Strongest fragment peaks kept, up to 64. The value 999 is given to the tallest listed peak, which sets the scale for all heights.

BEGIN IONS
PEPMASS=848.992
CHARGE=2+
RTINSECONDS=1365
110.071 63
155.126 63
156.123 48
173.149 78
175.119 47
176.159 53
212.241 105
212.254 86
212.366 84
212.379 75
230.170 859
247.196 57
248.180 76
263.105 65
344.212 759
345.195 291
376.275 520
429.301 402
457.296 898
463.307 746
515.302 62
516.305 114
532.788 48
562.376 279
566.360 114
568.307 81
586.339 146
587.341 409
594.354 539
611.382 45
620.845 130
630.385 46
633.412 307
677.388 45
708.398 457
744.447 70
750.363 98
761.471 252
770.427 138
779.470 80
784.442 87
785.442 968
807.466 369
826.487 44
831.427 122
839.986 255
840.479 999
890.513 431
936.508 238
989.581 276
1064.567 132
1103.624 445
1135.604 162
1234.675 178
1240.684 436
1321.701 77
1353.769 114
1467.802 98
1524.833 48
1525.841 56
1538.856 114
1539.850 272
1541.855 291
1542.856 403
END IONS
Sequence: [TMT6plex]-NIHNVEQAVSK[TMT6plex]
Conf.: firm
Backbone bonds with an ion: 10 of 10
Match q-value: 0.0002
Marked peaks: 840.479 [precursor-17^2]; 457.296 [b2]; 230.170 [whole tag]; 344.212 [b1]; 463.307 [y2]; 594.354 [b3]; 376.275 [y1]; 708.398 [b4]; 1103.624 [y8]; 1240.684 [y9]; 890.513 [y6]; 429.301 [a2]; 807.466 [b5]; 633.412 [y4]; 562.376 [y3]; 989.581 [y7]; 839.986 [precursor-18^2]; 761.471 [y5]; 936.508 [b6]; 1234.675 [b9]; 1135.604 [b8]; 1064.567 [b7]; 620.845 [y9^2]; 1353.769 [y10]; 566.360 [a3]; 568.307 [b8^2]; 779.470 [a5]; 1321.701 [b10]; 744.447 [y5-17]; 110.071 [immonium H]; 532.788 [b7^2]; 677.388 [y10^2]

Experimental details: The sample derives from Oceanidesulfovibrio marinus. Conditions of this sample: run type: fraction series; strain: CS1; material: cells. The enzyme used for digestion was trypsin. Instrument: Q Exactive Plus, HCD.